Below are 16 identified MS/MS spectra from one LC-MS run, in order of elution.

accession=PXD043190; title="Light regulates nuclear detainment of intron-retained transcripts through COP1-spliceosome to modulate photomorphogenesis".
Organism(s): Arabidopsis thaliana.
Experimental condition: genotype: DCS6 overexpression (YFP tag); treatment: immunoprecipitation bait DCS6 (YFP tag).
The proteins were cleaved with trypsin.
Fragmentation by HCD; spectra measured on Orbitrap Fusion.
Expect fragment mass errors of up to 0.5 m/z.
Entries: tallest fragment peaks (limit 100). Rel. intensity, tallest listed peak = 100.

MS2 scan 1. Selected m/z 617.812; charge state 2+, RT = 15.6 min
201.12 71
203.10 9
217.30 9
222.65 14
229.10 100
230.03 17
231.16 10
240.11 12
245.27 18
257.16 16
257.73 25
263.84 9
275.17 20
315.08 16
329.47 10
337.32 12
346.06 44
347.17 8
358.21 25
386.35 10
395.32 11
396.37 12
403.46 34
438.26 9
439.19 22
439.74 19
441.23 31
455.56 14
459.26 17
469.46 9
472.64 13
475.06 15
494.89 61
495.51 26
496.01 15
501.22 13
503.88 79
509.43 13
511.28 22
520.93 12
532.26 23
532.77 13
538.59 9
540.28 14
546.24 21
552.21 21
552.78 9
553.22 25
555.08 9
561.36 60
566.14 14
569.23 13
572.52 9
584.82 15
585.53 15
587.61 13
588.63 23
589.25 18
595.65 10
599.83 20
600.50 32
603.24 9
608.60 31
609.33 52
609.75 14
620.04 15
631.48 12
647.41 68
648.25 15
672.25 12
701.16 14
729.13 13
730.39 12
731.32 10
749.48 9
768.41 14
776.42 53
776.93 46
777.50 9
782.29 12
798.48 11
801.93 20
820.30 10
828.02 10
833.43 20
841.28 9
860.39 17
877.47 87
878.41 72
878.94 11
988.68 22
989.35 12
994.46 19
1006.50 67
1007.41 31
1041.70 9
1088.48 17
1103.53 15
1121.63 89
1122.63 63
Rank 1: LDETEDEKKK (confidence 0.99)
Peak identities:
201.12 → a2
229.10 → b2
275.17 → y2
358.21 → b3
386.35 → y3-NH3
403.46 → y3
441.23 → b4-H2O
459.26 → b4
503.88 → y8^2+
532.26 → y4
561.36 → y9^2+
608.60 → prec-H2O^2+
647.41 → y5
648.25 → y5 isotope
776.42 → y6
877.47 → y7
1006.50 → y8
1007.41 → y8 isotope
1088.48 → b9
1103.53 → y9-H2O
1121.63 → y9
1122.63 → y9 isotope

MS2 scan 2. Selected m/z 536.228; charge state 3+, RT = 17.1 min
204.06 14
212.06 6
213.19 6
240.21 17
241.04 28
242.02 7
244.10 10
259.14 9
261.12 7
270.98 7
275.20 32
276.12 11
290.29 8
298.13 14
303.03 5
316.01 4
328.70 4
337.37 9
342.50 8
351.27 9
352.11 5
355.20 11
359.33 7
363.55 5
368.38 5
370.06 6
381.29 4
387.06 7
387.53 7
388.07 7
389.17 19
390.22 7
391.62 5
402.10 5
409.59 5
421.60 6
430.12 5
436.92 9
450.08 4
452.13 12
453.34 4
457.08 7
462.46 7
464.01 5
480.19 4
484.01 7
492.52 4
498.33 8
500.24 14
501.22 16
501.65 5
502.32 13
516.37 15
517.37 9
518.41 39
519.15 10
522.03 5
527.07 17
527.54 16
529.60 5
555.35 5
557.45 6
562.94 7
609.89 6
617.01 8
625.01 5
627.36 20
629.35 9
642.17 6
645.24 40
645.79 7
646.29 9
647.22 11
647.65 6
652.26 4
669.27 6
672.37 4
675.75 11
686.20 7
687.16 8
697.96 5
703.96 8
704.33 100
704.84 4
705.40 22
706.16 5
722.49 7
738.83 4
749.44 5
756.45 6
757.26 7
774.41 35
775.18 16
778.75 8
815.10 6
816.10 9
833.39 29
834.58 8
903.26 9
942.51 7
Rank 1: KEEEEEEGEENAGK (confidence 0.99)
Peak identities:
204.06 → y2
240.21 → b2-H2O
241.04 → b2-NH3
275.20 → y3
389.17 → y4
452.13 → b7^2+
498.33 → b4-H2O
500.24 → y5-H2O
501.22 → y5-NH3
516.37 → b4
518.41 → y5
627.36 → b5-H2O
629.35 → y6-H2O
645.24 → b5
647.22 → y6
675.75 → y12^2+
704.33 → y7
774.41 → b6
833.39 → y8
834.58 → y8 isotope
903.26 → b7

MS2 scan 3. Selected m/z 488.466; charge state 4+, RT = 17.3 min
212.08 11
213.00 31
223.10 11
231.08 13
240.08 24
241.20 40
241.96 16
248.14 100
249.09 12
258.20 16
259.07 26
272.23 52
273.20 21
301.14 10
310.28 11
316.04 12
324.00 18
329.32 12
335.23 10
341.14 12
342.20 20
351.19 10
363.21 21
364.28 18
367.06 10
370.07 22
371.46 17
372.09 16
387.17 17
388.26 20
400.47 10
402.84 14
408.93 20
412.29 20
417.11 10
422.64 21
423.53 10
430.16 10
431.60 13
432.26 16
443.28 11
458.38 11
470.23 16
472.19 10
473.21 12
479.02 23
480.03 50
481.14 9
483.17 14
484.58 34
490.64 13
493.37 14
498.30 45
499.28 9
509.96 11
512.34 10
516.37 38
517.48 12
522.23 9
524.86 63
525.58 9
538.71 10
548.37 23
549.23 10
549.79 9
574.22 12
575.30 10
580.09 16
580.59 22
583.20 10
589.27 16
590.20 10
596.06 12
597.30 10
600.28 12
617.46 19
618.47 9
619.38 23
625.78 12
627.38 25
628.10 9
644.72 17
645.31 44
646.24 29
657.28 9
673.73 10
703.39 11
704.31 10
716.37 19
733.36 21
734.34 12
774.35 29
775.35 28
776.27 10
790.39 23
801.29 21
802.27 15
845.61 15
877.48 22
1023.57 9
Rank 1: KEEEEEEGEENAGKDTK (confidence 0.99)
Peak identities:
248.14 → y2
258.20 → b2
363.21 → y3
387.17 → b3
498.30 → b4-H2O
524.86 → y10^2+
548.37 → y5
549.23 → y5 isotope
589.27 → y11^2+
619.38 → y6
645.31 → b5
716.37 → y7-NH3
733.36 → y7
734.34 → y7 isotope
774.35 → b6

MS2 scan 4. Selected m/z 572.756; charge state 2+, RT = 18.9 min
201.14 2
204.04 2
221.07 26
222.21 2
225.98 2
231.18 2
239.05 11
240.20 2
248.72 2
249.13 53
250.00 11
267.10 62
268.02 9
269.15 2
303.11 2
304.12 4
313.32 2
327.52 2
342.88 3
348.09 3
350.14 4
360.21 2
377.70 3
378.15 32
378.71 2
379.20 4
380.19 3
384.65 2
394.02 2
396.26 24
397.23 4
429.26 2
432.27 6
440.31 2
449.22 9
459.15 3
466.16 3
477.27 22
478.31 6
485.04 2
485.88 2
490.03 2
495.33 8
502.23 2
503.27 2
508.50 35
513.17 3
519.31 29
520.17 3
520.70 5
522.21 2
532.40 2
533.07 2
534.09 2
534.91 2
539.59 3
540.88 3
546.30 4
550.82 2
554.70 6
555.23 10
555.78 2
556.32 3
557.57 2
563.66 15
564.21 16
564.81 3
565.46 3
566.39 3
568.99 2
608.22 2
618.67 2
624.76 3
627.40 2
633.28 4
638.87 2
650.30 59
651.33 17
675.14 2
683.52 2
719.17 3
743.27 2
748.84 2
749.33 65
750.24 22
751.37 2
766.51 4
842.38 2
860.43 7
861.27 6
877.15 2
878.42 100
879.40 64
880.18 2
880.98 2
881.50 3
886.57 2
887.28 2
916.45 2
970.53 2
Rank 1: EHEVMSQER (confidence 0.99)
Peak identities:
239.05 → a2
249.13 → b2-H2O
267.10 → b2
304.12 → y2
378.15 → b3-H2O
396.26 → b3
397.23 → b3 isotope
432.27 → y3
477.27 → b4-H2O
478.31 → b4-H2O isotope
495.33 → b4
508.50 → y8^2+
519.31 → y4
520.17 → y4 isotope
563.66 → prec-H2O^2+
633.28 → y5-NH3
650.30 → y5
651.33 → y5 isotope
749.33 → y6
750.24 → y6 isotope
860.43 → y7-H2O
878.42 → y7
879.40 → y7 isotope
970.53 → b8

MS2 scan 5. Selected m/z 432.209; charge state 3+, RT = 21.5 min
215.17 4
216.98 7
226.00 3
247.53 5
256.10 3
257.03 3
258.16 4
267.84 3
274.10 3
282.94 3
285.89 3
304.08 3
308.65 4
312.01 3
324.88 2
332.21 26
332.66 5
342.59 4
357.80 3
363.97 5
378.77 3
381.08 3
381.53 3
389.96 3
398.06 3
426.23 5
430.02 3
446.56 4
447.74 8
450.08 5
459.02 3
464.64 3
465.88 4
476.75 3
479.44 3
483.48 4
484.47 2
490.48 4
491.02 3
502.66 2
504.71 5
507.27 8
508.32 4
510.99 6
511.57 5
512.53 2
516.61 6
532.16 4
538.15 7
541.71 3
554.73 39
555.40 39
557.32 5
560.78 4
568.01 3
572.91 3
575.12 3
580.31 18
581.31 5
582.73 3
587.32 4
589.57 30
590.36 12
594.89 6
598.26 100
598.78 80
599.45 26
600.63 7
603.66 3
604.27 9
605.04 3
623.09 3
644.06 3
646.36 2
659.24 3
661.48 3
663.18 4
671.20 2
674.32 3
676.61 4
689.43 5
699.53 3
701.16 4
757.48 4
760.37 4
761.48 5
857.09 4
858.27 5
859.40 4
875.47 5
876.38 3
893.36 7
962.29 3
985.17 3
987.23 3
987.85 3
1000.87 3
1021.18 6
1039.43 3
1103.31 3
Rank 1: VSSENDRGFQR (confidence 0.99)
Peak identities:
274.10 → b3
332.21 → y5^2+
450.08 → y3
507.27 → y4
554.73 → y9^2+
589.57 → y10-H2O^2+ or y10-NH3^2+
598.26 → y10^2+
663.18 → y5

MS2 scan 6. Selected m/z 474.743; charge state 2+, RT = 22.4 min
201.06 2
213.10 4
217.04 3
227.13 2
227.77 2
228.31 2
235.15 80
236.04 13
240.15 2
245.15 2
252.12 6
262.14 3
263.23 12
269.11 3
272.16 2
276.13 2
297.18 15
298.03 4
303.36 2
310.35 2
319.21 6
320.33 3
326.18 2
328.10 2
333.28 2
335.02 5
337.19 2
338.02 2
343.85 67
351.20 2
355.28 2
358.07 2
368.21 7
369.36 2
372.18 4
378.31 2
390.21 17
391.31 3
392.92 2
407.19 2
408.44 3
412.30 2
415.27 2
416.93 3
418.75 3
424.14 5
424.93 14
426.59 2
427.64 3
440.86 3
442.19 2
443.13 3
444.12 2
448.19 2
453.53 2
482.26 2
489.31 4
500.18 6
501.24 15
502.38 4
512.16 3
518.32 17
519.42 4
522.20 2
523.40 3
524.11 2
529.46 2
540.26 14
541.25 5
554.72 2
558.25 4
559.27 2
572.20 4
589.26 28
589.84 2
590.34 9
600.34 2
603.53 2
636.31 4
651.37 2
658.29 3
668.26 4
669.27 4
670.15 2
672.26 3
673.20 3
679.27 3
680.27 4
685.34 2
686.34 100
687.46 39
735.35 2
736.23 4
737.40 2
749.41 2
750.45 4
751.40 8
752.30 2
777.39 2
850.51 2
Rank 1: YVPAQAGDK (confidence 0.99)
Peak identities:
235.15 → a2
262.14 → y2
263.23 → b2
319.21 → y3
343.85 → y7^2+
390.21 → y4
391.31 → y4 isotope
501.24 → y5-NH3
502.38 → y5-NH3 isotope
518.32 → y5
519.42 → y5 isotope
589.26 → y6
686.34 → y7

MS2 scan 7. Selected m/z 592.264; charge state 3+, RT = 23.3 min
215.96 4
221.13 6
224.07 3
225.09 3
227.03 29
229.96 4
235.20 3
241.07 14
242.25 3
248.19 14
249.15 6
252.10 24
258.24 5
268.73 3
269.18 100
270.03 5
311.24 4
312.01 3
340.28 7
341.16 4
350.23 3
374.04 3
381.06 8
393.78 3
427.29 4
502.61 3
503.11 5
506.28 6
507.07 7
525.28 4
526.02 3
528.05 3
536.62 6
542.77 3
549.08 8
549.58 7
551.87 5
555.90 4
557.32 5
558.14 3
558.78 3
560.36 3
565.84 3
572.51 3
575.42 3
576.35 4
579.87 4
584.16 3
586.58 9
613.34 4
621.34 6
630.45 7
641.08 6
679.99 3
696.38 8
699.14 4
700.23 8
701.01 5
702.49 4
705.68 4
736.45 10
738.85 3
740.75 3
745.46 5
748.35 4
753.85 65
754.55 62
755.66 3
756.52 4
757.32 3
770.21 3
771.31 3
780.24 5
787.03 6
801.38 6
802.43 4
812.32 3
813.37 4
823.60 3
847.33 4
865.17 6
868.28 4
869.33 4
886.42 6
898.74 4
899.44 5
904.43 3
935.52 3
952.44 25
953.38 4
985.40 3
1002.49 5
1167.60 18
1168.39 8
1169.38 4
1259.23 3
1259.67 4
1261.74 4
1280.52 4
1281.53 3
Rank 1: MHPEISKSEDDEETK (confidence 0.99)
Peak identities:
241.07 → a2
248.19 → y2
252.10 → b2-NH3
269.18 → b2
506.28 → y4
586.58 → prec-H2O^3+
621.34 → y5
696.38 → y12-H2O^2+
700.23 → b12^2+
736.45 → y6
753.85 → y13^2+
952.44 → y8
953.38 → y8 isotope
1167.60 → y10

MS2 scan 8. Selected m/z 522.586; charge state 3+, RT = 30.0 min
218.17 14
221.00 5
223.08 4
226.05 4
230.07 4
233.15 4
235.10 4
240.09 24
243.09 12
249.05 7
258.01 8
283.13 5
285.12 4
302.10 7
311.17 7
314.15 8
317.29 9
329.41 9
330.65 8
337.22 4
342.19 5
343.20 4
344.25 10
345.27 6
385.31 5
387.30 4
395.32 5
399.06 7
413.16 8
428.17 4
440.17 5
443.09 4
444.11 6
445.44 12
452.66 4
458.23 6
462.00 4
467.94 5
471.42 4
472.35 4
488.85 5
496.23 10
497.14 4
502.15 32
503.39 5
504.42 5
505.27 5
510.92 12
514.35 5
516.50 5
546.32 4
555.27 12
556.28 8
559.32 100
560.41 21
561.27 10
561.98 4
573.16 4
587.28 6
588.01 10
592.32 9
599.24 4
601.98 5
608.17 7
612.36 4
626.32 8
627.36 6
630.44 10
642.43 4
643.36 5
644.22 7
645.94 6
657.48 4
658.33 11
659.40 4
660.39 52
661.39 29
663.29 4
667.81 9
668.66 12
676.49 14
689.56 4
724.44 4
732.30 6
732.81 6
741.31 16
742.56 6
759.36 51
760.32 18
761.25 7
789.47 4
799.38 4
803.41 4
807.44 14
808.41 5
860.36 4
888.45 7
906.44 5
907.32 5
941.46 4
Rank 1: EKAEDADFTGGQVAK (confidence 0.99)
Peak identities:
218.17 → y2
240.09 → b2-H2O
311.17 → b3-H2O
317.29 → y3
445.44 → y4 or b8-NH3^2+
458.23 → b4
502.15 → y5
559.32 → y6
560.41 → y6 isotope
626.32 → b6-H2O
644.22 → b6
660.39 → y7
661.39 → y7 isotope
741.31 → b7-H2O
759.36 → b7
760.32 → b7 isotope
807.44 → y8
808.41 → y8 isotope
906.44 → b8

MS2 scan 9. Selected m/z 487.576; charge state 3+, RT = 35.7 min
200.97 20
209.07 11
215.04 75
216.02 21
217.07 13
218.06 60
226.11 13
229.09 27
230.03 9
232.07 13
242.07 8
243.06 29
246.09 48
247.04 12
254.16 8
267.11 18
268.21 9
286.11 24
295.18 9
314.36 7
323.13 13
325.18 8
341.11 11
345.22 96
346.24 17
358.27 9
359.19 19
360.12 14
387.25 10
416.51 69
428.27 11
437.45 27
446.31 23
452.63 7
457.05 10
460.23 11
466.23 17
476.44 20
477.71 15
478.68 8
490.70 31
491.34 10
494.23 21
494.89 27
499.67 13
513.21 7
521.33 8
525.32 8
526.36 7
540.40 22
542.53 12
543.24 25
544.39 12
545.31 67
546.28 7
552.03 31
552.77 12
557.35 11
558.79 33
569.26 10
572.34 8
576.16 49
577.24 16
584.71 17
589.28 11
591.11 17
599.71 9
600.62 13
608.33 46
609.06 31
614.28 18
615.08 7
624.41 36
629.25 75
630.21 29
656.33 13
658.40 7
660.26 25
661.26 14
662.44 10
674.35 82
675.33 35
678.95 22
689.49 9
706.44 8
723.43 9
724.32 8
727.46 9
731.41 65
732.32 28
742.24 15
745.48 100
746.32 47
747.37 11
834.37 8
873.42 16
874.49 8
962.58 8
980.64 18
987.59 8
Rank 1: NMLDNKAEEGIAR (confidence 0.99)
Peak identities:
218.06 → a2
229.09 → b2-NH3 or y2-NH3
246.09 → b2 or y2
359.19 → b3 or y3
437.45 → y8^2+
494.23 → y9^2+
545.31 → y5
546.28 → y5 isotope
552.03 → y10^2+ or b10^2+
608.33 → y11^2+ or b11^2+
674.35 → y6
675.33 → y6 isotope
745.48 → y7
746.32 → y7 isotope
873.42 → y8
874.49 → y8 isotope
987.59 → y9

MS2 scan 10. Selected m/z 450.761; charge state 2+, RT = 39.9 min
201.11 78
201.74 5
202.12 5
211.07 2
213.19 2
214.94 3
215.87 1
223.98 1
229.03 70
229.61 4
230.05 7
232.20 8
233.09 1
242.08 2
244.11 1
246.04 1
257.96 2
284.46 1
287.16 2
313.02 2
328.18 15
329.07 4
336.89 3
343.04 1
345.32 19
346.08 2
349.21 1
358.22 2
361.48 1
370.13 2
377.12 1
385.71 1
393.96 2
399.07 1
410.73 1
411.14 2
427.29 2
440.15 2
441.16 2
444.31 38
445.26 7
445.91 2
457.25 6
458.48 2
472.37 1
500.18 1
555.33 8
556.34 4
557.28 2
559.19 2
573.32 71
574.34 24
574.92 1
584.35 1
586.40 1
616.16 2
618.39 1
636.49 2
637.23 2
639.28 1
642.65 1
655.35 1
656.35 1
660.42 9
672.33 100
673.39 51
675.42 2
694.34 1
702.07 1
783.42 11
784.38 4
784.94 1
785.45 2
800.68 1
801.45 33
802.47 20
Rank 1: VEVEVIGR (confidence 0.99)
Peak identities:
201.11 → a2
211.07 → b2-H2O
229.03 → b2
232.20 → y2
287.16 → y5^2+
328.18 → b3
336.89 → y6^2+
345.32 → y3
444.31 → y4
445.26 → y4 isotope
457.25 → b4
555.33 → y5-H2O
573.32 → y5
574.34 → y5 isotope
672.33 → y6
673.39 → y6 isotope
783.42 → y7-H2O
801.45 → y7
802.47 → y7 isotope

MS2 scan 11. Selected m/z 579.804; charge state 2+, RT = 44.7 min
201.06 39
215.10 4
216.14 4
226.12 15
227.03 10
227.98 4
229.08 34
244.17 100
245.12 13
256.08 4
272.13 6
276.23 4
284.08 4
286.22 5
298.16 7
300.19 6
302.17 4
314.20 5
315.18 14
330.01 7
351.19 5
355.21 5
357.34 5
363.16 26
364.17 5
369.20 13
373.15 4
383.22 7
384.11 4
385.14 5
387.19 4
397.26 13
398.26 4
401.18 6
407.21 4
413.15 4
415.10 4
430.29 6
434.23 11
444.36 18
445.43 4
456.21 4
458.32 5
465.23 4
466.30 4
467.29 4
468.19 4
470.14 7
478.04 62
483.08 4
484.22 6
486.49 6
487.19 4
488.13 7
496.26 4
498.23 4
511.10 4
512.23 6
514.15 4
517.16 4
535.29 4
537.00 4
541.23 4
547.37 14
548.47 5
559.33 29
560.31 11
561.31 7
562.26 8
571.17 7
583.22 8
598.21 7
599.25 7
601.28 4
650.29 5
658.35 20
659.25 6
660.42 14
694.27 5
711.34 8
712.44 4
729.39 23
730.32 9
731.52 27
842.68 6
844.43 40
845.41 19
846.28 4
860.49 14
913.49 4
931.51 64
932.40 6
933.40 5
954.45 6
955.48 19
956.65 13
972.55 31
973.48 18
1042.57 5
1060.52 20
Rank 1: SVQDAVDSIPK (confidence 0.99)
Peak identities:
226.12 → y2-H2O
244.17 → y2
298.16 → b3-NH3
315.18 → b3
357.34 → y3
413.15 → b4-NH3
430.29 → b4
444.36 → y4
445.43 → y4 isotope
484.22 → b5-NH3
559.33 → y5
560.31 → y5 isotope
583.22 → b6-NH3
658.35 → y6
659.25 → y6 isotope
729.39 → y7
730.32 → y7 isotope
844.43 → y8
845.41 → y8 isotope
954.45 → y9-H2O
955.48 → y9-NH3
956.65 → y9-NH3 isotope
972.55 → y9
973.48 → y9 isotope

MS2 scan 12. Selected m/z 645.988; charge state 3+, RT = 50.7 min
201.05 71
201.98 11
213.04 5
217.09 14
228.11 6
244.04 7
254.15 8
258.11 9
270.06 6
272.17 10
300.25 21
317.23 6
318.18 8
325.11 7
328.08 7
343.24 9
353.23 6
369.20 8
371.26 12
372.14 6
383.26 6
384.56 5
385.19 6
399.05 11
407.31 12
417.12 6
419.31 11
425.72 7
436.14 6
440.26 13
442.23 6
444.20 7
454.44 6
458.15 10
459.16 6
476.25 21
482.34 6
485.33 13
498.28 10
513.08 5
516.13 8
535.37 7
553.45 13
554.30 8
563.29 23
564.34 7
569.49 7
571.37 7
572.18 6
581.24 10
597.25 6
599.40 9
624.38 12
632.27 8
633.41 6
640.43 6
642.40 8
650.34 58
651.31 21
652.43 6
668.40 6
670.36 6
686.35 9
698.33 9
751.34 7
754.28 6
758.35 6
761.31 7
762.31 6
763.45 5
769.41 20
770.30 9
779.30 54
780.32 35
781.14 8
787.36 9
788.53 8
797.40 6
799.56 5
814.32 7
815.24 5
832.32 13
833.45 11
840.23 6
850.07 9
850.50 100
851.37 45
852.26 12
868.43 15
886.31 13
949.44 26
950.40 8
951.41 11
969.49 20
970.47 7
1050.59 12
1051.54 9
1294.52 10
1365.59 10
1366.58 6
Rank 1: TVVASIADETVAESSGTGNK (confidence 0.99)
Peak identities:
201.05 → b2
272.17 → a3
300.25 → b3
318.18 → y3
343.24 → a4
353.23 → b4-H2O
371.26 → b4
419.31 → y4
425.72 → y9^2+
440.26 → b5-H2O
476.25 → y5
485.33 → b10-H2O^2+
563.29 → y6
564.34 → y6 isotope
571.37 → b6
624.38 → b7-H2O
632.27 → y7-H2O
642.40 → b7
650.34 → y7
651.31 → y7 isotope
761.31 → y8-H2O
779.30 → y8
780.32 → y8 isotope
832.32 → y9-H2O
850.50 → y9
851.37 → y9 isotope
868.43 → y18^2+ or b9-H2O
949.44 → y10
950.40 → y10 isotope
969.49 → b10-H2O
970.47 → b10-H2O isotope
1050.59 → y11
1051.54 → y11 isotope
1294.52 → y13
1365.59 → y14
1366.58 → y14 isotope

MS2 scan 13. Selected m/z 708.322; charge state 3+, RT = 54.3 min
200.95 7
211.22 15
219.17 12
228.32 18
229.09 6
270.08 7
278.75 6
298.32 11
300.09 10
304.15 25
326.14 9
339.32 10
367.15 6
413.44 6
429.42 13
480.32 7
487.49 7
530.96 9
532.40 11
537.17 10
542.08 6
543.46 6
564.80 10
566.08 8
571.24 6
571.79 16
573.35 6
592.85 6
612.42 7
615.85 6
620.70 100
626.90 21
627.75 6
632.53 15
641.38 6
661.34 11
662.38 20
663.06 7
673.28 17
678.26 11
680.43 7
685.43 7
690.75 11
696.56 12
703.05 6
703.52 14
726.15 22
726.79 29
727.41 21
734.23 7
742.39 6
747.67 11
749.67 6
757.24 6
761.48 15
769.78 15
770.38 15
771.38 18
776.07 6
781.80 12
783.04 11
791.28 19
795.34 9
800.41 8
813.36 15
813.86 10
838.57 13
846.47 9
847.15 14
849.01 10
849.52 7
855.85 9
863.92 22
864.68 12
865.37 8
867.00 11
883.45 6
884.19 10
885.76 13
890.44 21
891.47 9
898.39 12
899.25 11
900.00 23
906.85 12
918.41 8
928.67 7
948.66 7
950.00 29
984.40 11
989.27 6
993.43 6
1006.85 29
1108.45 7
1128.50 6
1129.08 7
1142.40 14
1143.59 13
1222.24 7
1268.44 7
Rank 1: (+42.01)-ADPATSSPLLDDHVGGEDER (confidence 0.99)
Peak identities:
211.22 → b2-H2O
298.32 → a3
304.15 → y2
326.14 → b3
480.32 → b5-H2O
564.80 → y10^2+
662.38 → y6
678.26 → y12^2+
726.79 → y13^2+
761.48 → y7
813.36 → y15^2+
863.92 → y16^2+
898.39 → y8
1128.50 → y10

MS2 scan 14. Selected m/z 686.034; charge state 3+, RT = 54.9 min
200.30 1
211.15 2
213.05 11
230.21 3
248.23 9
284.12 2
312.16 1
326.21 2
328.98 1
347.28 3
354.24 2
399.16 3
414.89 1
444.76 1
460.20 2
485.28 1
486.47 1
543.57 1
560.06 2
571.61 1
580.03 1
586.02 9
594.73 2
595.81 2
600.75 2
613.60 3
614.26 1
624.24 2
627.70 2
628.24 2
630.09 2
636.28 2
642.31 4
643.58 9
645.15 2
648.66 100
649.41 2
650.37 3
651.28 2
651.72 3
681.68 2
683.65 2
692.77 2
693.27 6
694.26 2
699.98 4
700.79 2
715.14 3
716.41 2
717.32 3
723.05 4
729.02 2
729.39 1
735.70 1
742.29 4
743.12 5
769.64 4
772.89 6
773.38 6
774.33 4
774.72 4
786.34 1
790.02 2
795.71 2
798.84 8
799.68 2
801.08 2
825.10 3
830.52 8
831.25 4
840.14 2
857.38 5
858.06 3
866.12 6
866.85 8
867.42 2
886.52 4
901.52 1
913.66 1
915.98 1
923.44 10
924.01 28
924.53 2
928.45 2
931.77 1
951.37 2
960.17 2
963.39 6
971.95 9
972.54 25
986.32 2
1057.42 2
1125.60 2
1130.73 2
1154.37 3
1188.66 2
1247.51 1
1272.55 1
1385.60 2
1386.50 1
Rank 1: IPDADTASRQDIDVVLVTK (confidence 0.99)
Peak identities:
211.15 → b2
230.21 → y2-H2O
248.23 → y2
347.28 → y3
460.20 → y4
586.02 → b11^2+
643.58 → y11^2+
648.66 → y18^3+
699.98 → b13^2+
772.89 → y14^2+
773.38 → y7
798.84 → b15^2+
830.52 → y15^2+
866.12 → y16^2+
886.52 → y8
923.44 → y17^2+
971.95 → y18^2+

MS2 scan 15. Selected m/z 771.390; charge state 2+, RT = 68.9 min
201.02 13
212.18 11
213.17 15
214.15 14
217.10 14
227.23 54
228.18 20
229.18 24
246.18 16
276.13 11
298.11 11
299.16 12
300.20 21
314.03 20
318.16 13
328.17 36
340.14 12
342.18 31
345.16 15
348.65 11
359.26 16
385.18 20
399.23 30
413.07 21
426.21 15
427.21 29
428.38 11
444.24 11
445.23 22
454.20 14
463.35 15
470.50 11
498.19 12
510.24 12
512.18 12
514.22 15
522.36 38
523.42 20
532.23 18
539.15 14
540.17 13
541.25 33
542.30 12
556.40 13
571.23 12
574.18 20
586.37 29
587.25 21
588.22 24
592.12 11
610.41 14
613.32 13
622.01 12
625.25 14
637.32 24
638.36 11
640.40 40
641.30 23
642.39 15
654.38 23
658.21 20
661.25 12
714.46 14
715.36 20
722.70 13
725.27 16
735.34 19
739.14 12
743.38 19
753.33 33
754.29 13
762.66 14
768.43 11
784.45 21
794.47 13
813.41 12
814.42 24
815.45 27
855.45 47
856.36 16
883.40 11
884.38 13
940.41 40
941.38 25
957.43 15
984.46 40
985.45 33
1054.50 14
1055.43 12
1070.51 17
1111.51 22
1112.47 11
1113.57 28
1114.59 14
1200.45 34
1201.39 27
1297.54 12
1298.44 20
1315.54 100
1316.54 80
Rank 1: LIDSEEAFDYLVK (confidence 0.99)
Peak identities:
227.23 → b2
229.18 → y2-NH3
246.18 → y2
342.18 → b3
359.26 → y3
522.36 → y4
637.32 → y5
638.36 → y5 isotope
784.45 → y6
855.45 → y7
856.36 → y7 isotope
984.46 → y8
1113.57 → y9
1114.59 → y9 isotope
1200.45 → y10
1201.39 → y10 isotope
1297.54 → y11-H2O
1315.54 → y11
1316.54 → y11 isotope

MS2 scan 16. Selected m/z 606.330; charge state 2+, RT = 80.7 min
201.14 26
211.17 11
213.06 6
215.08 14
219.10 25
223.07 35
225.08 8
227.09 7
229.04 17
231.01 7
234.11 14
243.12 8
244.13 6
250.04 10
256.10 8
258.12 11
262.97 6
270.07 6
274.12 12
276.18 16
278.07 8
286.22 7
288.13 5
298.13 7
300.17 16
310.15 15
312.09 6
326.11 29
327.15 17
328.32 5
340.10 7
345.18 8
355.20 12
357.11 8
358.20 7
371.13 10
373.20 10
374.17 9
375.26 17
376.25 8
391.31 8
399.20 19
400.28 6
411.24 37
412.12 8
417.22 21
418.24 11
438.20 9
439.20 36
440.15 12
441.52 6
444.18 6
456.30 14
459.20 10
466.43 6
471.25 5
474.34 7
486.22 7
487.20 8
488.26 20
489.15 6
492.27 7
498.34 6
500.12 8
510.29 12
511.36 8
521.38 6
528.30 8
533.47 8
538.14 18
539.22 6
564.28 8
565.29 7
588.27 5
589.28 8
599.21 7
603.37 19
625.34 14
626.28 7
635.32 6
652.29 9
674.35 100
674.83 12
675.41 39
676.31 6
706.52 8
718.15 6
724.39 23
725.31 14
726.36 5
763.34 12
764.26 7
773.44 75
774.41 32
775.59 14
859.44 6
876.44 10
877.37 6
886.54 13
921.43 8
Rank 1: (-17.03)-QVDLVADLVEK (confidence 0.99)
Peak identities:
211.17 → b2
258.12 → y2-H2O
276.18 → y2
298.13 → a3
326.11 → b3
375.26 → y3
411.24 → a4
439.20 → b4
440.15 → b4 isotope
471.25 → y4-NH3
488.26 → y4
489.15 → y4 isotope
510.29 → a5
603.37 → y5
674.35 → y6
724.39 → b7
773.44 → y7
774.41 → y7 isotope
886.54 → y8